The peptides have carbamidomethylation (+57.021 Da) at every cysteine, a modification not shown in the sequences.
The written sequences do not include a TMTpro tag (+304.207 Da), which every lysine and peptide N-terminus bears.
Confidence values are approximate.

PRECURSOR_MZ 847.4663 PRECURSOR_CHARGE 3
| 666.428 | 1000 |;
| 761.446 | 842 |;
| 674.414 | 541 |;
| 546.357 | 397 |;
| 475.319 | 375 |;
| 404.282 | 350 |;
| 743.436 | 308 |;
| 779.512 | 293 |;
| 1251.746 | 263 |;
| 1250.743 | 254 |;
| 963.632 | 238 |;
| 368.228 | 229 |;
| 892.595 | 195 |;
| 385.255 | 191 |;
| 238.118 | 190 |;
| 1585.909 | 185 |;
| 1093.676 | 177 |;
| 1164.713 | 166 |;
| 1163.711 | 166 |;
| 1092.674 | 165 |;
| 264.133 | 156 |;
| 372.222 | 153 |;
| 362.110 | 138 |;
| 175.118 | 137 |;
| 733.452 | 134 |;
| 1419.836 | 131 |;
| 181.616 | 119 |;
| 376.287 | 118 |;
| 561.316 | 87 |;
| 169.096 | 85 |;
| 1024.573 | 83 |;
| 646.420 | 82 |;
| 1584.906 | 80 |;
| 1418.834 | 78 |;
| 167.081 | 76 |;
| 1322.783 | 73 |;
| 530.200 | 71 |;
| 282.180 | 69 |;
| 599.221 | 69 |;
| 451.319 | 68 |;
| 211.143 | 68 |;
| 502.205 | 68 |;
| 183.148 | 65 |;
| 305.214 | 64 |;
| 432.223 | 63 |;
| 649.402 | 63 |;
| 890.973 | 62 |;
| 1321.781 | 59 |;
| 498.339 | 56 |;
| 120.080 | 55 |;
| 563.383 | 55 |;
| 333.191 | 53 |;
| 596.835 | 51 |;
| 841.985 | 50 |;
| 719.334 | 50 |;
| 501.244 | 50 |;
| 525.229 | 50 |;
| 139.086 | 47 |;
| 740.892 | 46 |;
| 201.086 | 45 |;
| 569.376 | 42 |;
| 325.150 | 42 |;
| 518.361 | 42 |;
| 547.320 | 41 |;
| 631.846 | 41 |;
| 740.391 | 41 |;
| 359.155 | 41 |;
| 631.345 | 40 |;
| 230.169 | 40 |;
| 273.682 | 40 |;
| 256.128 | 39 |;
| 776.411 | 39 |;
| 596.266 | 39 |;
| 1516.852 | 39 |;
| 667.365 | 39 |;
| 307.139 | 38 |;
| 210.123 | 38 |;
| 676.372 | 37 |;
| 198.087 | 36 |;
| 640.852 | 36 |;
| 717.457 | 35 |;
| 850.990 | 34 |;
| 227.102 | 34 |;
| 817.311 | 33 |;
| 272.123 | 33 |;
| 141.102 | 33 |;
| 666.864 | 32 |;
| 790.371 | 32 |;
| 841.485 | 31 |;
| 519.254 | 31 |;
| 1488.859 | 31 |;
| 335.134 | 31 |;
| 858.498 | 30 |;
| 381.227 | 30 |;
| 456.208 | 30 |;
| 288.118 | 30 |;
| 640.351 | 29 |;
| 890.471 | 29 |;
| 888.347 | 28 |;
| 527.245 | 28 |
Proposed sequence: VAAQSPPS[Phospho]PASAEALLPALPLR
Posterior probability: 0.99
Formula: C105[13C]7H188N27[15N]2O35P | Calculated monoisotopic mass: 2539.3736 Da | Explained intensity: 76% | Bond coverage: 19 of 21 | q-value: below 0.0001 | Order not shown by the fragments: P7-S8, P20-L21
Fragment annotation: internal-PA-CO 141.102 | internal-PA 169.096 | y1 175.118 | internal-LP-CO 183.148 | internal-AE 201.086 | internal-LP 211.143 | internal-PAS-H2O 238.118 | internal-PAS 256.128 | internal-AEA 272.123 | internal-LPA 282.180 | internal-SAE 288.118 | intact tag 305.214 | internal-ASAE 359.155 | internal-PPS[Phospho] 362.110 | y3-NH3 368.228 | a1 376.287 | y3 385.255 | b1 404.282 | internal-PASAE 456.208 | b2 475.319 | y4 498.339 | a3 518.361 | internal-PASAEA 527.245 | internal-PPS[Phospho]PA 530.200 | b3 546.357 | y5 569.376 | a4 646.420 | y6-NH3 649.402 | y6 666.428 | b4 674.414 | a5 733.452 | b5-H2O 743.436 | b5 761.446 | y7 779.512 | b6 858.498 | y17^2+ 890.471 | y8 892.595 | y9 963.632 | b8-H3PO4 1024.573 | y10 1092.674 | y10 iso1 1093.676 | y11 1163.711 | y11 iso1 1164.713 | y12 1250.743 | y12 iso1 1251.746 | y13 1321.781 | y13 iso1 1322.783 | y14 1418.834 | y14 iso1 1419.836 | y16-H3PO4 1584.906

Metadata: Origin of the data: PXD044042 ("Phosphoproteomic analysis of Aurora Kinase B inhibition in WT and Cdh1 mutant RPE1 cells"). The origin of the sample is Homo sapiens. The sample: strain: RPE1; material: cells; tmt mix: wild type and Cdh1 mutant, barasertib and untreated. The digestion used trypsin. The mass spectrometer used was Orbitrap Eclipse, with HCD as the fragmentation method.